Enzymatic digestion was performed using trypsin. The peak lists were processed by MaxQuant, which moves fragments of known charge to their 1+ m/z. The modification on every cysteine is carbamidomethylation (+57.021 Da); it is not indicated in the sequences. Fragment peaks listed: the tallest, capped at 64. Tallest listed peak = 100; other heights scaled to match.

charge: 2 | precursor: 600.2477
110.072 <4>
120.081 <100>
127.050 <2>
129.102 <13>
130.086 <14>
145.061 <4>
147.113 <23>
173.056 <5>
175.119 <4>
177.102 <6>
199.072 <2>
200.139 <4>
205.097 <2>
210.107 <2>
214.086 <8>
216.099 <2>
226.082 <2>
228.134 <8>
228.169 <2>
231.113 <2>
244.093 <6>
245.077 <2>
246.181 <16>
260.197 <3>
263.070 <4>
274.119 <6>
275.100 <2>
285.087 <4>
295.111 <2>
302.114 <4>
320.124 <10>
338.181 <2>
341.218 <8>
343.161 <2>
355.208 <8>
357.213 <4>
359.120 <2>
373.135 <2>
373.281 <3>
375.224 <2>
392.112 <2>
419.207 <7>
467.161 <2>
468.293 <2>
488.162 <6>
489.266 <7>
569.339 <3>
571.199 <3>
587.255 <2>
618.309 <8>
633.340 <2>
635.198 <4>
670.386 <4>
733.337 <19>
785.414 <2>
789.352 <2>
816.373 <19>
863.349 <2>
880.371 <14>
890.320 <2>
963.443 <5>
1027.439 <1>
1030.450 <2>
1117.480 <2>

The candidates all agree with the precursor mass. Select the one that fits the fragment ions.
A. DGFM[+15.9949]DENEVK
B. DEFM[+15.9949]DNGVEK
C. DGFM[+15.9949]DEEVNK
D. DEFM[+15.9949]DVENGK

A

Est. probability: 0.99
Fragment assignments:
120.081	imm F
129.102	y1-H2O
130.086	y1-NH3
145.061	a2
147.113	y1
173.056	b2
177.102	internal GF-CO
205.097	internal GF
216.099	internal EN-CO
226.082	internal EN-H2O
228.169	y2-H2O
244.093	internal EN
245.077	internal DE
246.181	y2
263.070	internal M[+15.9949]D
295.111	internal FM[+15.9949]
302.114	b3-H2O
320.124	b3
343.161	internal NEV
357.213	y3-H2O
359.120	internal DEN
373.135	internal ENE
375.224	y3
392.112	internal M[+15.9949]DE
467.161	b4
488.162	internal DENE
489.266	y4
618.309	y5
733.337	y6
816.373	y7-CH4SO
863.349	y7-NH3
880.371	y7
890.320	b8-CH4SO
963.443	y8-CH4SO
1027.439	y8